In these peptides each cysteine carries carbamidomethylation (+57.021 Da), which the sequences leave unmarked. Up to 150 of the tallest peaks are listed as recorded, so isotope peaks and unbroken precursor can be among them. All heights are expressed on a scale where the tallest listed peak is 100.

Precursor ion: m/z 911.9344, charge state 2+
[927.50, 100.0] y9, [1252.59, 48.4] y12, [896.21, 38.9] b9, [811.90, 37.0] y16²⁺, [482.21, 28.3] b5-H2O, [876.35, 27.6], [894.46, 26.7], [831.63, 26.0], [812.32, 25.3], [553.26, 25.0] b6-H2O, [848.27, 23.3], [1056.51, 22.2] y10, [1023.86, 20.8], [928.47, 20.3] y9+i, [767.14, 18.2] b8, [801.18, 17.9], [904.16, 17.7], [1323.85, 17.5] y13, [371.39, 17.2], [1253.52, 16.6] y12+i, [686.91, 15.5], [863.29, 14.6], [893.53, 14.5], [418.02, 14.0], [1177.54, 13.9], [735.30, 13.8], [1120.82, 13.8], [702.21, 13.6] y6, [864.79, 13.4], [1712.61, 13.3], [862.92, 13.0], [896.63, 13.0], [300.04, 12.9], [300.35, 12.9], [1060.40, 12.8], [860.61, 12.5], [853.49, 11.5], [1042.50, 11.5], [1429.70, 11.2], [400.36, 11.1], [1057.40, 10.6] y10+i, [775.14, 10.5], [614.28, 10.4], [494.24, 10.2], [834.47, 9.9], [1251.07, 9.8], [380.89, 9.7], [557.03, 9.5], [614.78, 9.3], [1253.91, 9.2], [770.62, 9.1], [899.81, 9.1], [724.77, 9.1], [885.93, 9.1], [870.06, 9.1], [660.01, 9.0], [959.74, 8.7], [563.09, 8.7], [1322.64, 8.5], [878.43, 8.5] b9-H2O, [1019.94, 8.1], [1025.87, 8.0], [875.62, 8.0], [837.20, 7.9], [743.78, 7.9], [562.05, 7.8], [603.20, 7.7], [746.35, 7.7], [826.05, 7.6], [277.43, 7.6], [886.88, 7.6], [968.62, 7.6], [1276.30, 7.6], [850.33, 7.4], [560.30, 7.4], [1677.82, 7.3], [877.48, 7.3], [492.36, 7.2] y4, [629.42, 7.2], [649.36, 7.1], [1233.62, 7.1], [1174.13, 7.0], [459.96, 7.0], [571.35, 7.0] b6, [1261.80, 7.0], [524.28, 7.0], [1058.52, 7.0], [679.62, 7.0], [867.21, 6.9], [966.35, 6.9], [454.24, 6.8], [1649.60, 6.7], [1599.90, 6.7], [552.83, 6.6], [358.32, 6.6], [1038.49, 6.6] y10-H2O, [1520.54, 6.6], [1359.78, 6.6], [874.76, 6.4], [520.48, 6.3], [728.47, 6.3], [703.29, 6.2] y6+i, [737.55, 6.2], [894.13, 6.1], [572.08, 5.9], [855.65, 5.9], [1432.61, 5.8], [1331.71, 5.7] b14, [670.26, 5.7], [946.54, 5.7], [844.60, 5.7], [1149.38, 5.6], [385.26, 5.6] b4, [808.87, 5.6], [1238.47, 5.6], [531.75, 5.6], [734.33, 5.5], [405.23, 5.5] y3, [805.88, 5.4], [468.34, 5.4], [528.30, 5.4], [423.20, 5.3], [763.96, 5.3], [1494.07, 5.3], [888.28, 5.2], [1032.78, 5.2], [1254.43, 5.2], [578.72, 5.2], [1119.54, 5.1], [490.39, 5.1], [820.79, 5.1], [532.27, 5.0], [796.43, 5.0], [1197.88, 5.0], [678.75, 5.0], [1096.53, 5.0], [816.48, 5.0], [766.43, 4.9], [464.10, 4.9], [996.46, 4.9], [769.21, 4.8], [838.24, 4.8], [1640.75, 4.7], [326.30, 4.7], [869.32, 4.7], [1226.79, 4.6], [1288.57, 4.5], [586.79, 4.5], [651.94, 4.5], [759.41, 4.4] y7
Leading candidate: EAPSDAPVEPAGPISEEK
Probability: 90%
Other contenders: none
Mods: none
Chemical formula: C78H123N19O31
Intensity explained: 29%
From protein: Methyl-accepting transducer domain-containing protein (AB1Y20_016270, A0AB34IFM5)
Position in protein: 423-440
Taxon: Prymnesium parvum
Observed mass: 1821.854 Da

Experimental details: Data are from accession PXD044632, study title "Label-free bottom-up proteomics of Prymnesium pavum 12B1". The sample was prepared from Prymnesium parvum. Recorded for this sample: strain: 12B1; material: lyophilized cell pellet; extract: tryptic peptides (urea/SDS lysate). Enzyme used for proteolysis: trypsin. MS/MS on Orbitrap Fusion, fragmentation by CID. Fragment masses are of low resolution, good to about 0.5 m/z.